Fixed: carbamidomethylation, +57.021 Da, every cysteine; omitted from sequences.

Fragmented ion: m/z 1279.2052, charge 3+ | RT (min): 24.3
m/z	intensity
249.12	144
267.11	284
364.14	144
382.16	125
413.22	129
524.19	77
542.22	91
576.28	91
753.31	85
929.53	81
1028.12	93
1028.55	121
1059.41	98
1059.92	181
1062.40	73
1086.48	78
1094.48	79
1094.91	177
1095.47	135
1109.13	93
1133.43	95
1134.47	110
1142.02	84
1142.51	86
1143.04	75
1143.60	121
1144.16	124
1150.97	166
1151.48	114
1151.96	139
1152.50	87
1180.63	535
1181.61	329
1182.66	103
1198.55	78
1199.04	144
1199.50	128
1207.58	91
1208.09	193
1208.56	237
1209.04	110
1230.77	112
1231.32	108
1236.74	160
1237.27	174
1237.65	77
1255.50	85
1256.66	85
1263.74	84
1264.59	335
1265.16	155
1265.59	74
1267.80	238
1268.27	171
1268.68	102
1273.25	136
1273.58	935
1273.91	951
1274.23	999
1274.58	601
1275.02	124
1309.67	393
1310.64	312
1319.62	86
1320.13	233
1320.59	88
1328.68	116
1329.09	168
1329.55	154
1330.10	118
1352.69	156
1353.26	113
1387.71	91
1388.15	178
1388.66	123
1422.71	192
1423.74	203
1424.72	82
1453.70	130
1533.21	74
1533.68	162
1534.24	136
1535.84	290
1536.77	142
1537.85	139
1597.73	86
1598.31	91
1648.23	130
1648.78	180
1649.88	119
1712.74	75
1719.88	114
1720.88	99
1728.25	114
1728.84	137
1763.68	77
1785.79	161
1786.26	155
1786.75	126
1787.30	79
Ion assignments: {"y3 +HEK": 413.22, "y4 +Y": 576.28, "y9": 1180.63, "y10 +E": 1309.67, "y11 +I": 1422.71, "y12 +L": 1535.84, "y13 +I": 1648.78, "y14 +A": 1719.88, "y17 2+ +PTH": 1028.12, "y19 2+ +AC": 1143.60, "y23 2+": 1387.71, "y25 2+ +CM": 1533.21, "b2 +EH": 267.11, "b3 +D": 382.16, "b4 +C": 542.22, "b8": 1062.40, "b9 +A": 1133.43, "b18 2+": 1094.48, "b19 2+ +I": 1150.97, "b20 2+ +L": 1207.58, "b22 2+ +IE": 1328.68, "b2-H2O": 249.12, "b4-H2O": 524.19, "b6-H2O": 753.31, "b14-H2O": 1763.68, "b20-H2O 2+": 1198.55, "b22-H2O 2+": 1319.62, "b19-H2O 2+ or b28 3+": 1142.02, "p-H2O 3+": 1273.58, "y9 iso1": 1181.61, "y10 iso1": 1310.64, "y11 iso1": 1423.74, "y12 iso1": 1536.77, "y13 iso1": 1649.88, "y14 iso1": 1720.88}
Proposed peptides: {"EHDCTQCMACQEACPTHAILIEPSYQEYHEK": "99%"}
Elemental formula: C159H239N45O56S5
Monoisotopic mass: 3834.5841 Da
Mass error: +2.5 ppm
From protein: 4Fe-4S ferredoxin iron-sulfur binding domain protein (Nmar_0239, A9A307)
Organism: Nitrosopumilus maritimus
Measured neutral mass: 3834.594 Da
Order not shown by the fragments: E1-H2, T5-Q6, C7-M8, C10-E12, A13-C14, P15-H17, P23-E27, H29-K31

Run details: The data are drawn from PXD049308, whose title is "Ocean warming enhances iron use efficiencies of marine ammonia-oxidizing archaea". Taxon: Nitrosopumilus maritimus SCM1. Recorded for this sample: strain: SCM1; material: whole cells; medium: trace metal clean medium with 1 mM ammonia. The peptides come from proteins digested with trypsin. Instrument used: Orbitrap Fusion. Fragment m/z values are accurate only to about 0.5.